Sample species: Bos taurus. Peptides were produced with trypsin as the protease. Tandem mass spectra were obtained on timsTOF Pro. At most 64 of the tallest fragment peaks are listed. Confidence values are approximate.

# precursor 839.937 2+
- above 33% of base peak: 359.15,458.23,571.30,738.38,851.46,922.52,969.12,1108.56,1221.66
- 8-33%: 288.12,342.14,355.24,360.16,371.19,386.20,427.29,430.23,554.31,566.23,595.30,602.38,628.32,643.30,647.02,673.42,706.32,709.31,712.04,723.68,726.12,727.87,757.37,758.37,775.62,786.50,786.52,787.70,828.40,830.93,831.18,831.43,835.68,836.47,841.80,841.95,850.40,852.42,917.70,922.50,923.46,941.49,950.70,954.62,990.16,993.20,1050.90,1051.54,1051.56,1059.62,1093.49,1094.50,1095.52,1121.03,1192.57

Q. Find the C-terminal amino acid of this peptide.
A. R = arginine.

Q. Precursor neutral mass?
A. 1677.859 Da, calculated as (m/z − 1.00728) × 2.

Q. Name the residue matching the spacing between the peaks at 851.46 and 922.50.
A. Gap 71.04: alanine (A), residue mass 71.04.

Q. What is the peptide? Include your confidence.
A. SAEAVLGEALTDFSLR
How sure: 99%

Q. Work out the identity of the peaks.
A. {"288.12": "b3", "359.15": "b4", "371.19": "internal AEAV", "458.23": "b5", "571.30": "b6", "628.32": "b7", "738.38": "y6", "757.37": "b8", "828.40": "b9", "830.93": "p-18^2", "831.43": "p-17^2", "851.46": "y7", "922.50": "y8", "941.49": "b10", "1051.54": "y9", "1108.56": "y10", "1221.66": "y11"}

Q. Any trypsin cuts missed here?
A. No site was missed.